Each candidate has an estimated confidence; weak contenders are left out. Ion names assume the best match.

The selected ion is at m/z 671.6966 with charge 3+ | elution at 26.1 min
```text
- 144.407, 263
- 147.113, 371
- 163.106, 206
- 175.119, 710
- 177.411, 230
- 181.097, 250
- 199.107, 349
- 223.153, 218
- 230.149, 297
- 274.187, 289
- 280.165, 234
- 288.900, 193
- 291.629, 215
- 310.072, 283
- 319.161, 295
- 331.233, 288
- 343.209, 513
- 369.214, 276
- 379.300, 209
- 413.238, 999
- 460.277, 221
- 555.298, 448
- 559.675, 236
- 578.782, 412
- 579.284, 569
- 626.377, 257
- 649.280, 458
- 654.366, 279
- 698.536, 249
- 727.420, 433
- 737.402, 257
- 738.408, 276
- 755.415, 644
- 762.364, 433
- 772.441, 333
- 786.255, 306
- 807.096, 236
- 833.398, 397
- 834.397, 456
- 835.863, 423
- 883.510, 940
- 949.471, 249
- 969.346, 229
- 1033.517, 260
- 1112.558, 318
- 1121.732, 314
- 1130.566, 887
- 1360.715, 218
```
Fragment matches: 147.11 = y1, 319.16 = y3, 649.28 = y6, 762.36 = y7, 833.40 = y8, 1033.52 = y10, 1130.57 = y11, 555.30 = b5, 654.37 = b6, 755.42 = b7, 883.51 = b8, 1112.56 = y11-H2O, 737.40 = b7-H2O, 626.38 = a6, 727.42 = a7, 369.21 = internal PTVA
Top candidate: RQVGNVTKPTVAISQDGDK
Confidence: almost certain, 99%
PTMs: none | Elemental formula: C84H145N27O30 | Theoretical neutral mass: 2012.0651 Da | Cleavages seen: 10 of 18 | Measured neutral mass: 2012.068 Da

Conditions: Sample species: Sparus aurata. Sample details: material: liver; trial: overcrowding; time: 54 days. The digestion used trypsin. Acquisition was done on Q Exactive.